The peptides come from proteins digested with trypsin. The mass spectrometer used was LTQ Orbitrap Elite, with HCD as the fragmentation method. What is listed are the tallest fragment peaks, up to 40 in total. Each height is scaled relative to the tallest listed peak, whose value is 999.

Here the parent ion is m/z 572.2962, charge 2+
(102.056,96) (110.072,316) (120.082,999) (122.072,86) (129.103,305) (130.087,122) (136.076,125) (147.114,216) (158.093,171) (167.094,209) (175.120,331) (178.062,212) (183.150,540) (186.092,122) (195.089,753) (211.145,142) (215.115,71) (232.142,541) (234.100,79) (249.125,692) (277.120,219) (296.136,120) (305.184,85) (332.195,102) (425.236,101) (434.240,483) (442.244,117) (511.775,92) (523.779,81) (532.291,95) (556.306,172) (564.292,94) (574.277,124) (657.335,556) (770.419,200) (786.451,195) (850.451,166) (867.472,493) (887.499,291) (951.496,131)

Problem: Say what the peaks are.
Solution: imm E = 102.06, imm H = 110.07, imm F = 120.08, y1-H2O = 129.10, y1-NH3 = 130.09, y1 = 147.11, int(HG-CO) = 167.09, int(PI-CO) = 183.15, int(HG) = 195.09, int(PI) = 211.15, a2 = 249.13, b2 = 277.12, int(HGT) = 296.14, y3 = 305.18, y8-H2O(2+) = 425.24, y8(2+) = 434.24, y4 = 442.24, y6 = 657.34, y7 = 770.42, y8-NH3 = 850.45, y8 = 867.47

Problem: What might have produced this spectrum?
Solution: FEPITNHGTK (confident)